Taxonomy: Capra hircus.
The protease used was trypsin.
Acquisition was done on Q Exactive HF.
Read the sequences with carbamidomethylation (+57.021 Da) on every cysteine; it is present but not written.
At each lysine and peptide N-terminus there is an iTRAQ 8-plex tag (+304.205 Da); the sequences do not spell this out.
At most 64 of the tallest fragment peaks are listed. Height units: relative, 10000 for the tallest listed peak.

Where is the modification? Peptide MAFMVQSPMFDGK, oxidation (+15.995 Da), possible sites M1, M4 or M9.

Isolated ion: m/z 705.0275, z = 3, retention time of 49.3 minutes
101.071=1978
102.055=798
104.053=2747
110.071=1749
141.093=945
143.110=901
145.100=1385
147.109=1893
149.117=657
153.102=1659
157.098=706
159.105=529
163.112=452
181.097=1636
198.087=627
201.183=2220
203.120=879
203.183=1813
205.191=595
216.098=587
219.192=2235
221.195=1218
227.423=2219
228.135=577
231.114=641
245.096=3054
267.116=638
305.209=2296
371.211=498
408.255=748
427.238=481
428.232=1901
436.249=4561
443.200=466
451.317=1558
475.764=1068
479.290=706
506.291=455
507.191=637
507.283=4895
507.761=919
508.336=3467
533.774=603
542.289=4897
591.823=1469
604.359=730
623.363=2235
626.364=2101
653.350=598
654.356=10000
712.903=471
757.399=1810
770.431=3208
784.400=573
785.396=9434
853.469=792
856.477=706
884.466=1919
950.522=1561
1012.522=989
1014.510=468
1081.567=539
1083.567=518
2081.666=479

The peptide is MAFMVQSPM[Oxidation]FDGK, with the modification on M9. Checked against y6²⁺ at 507.761, b4 at 785.396 and b6 at 1012.522: M9 fits, no fit for M4. Looking at b2 at 507.283, b3 at 654.356 and b4 at 785.396, the match is with M9, not with M1.

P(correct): 99%
Peak labels:
m/z 101.071: immonium Q
m/z 104.053: immonium M
m/z 198.087: internal QS-H2O
m/z 203.120: internal MV-CO
m/z 216.098: internal QS
m/z 228.135: internal VQ
m/z 231.114: internal MV
m/z 245.096: internal PM[Oxidation]
m/z 305.209: cleaved tag
m/z 408.255: a1
m/z 436.249: b1
m/z 451.317: y1
m/z 475.764: y6-CH4SO²⁺
m/z 479.290: a2
m/z 507.191: internal PM[Oxidation]FD
m/z 507.283: b2
m/z 507.761: y6²⁺
m/z 508.336: y2
m/z 623.363: y3
m/z 626.364: a3
m/z 654.356: b3
m/z 757.399: a4
m/z 770.431: y4
m/z 785.396: b4
m/z 853.469: y5-CH4SO
m/z 884.466: b5
m/z 950.522: y6-CH4SO
m/z 1012.522: b6
m/z 1014.510: y6